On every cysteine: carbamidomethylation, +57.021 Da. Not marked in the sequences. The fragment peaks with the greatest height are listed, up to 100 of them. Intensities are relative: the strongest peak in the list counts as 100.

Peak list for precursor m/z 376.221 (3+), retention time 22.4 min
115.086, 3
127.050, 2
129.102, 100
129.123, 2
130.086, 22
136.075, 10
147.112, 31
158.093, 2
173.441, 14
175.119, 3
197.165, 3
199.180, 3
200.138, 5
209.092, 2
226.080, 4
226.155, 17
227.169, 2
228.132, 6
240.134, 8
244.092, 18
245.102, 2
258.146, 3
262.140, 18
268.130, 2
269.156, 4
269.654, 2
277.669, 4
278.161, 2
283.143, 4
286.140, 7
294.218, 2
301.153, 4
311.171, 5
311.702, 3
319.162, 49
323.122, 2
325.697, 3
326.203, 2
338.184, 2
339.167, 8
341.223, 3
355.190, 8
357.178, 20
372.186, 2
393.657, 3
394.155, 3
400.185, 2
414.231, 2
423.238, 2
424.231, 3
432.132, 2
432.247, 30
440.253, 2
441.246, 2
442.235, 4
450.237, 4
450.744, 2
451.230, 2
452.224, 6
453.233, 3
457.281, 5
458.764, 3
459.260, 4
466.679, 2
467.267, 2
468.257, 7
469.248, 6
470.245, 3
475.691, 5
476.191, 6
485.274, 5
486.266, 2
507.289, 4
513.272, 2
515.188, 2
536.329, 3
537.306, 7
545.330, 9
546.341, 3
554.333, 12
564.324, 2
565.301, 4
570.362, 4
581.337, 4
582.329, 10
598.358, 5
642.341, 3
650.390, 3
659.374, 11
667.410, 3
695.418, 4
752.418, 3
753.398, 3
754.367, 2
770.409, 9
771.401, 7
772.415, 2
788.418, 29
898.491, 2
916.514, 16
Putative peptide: IPKENLLGDK (0.99)
Modified residues: none; Monoisotopic mass: 1125.6394 Da; Explained intensity: 60%; Bond coverage: 9 of 9; From protein: Acyl-CoA dehydrogenase, C-terminal domain protein (bcd2, D5RDU9); Taxon: Fusobacterium nucleatum
Fragment assignments: 129.102 [y1-H2O], 130.086 [y1-NH3], 147.112 [y1], 262.140 [y2], 286.140 [internal LGD], 301.153 [y3-H2O], 319.162 [y3], 339.167 [internal ENL-H2O], 357.178 [internal ENL], 372.186 [internal KEN], 414.231 [y4-H2O], 432.247 [y4], 450.237 [y8-NH3 2+], 458.764 [y8 2+], 485.274 [internal KENL], 507.289 [y9 2+], 545.330 [y5], 554.333 [a5], 564.324 [b5-H2O], 565.301 [b5-NH3], 582.329 [b5], 642.341 [y6-NH3], 659.374 [y6], 695.418 [b6], 770.409 [y7-H2O], 771.401 [y7-NH3], 788.418 [y7], 898.491 [y8-H2O], 916.514 [y8]

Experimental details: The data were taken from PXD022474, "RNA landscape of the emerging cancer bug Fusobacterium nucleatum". The sample was obtained from Fusobacterium nucleatum subsp. nucleatum ATCC 23726. Conditions of this sample: strain: ATCC 23726. Proteins were cut into peptides with trypsin. Fragmentation: HCD; instrument: Orbitrap Fusion.